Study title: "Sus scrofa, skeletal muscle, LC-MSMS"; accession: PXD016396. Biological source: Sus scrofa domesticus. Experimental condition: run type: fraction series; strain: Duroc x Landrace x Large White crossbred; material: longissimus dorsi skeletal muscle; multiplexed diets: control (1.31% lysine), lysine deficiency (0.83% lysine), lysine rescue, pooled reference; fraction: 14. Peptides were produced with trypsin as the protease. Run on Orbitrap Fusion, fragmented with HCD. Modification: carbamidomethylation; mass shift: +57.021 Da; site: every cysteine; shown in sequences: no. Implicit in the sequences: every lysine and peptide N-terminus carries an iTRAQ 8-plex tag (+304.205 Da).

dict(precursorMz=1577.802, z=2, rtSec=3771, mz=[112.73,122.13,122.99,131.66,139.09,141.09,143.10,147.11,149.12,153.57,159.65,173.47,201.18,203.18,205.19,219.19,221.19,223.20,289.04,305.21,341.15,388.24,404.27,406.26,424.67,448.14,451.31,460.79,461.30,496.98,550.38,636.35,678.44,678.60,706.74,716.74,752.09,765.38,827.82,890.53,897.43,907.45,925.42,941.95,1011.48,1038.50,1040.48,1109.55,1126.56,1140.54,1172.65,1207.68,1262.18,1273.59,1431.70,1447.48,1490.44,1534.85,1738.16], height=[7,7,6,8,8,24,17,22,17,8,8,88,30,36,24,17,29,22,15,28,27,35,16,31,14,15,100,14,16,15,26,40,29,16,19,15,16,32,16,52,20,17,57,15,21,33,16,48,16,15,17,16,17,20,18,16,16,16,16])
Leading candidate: TTEECLAYFGVSETTGLTPDQVK
Conf.: 90%
PTMs: only the fixed ones | Monoisotopic mass: 3153.6001 Da | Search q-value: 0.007 | Order taken from the database: T2-E3, Y8-T18, P19-D20
Identified fragments: 305.21 = tag ion; 341.15 = int PDQ; 406.26 = b1; 451.31 = y1; 550.38 = y2; 636.35 = b3; 678.44 = y3; 765.38 = b4; 890.53 = y5; 897.43 = a5; 925.42 = b5; 1038.50 = b6; 1109.55 = b7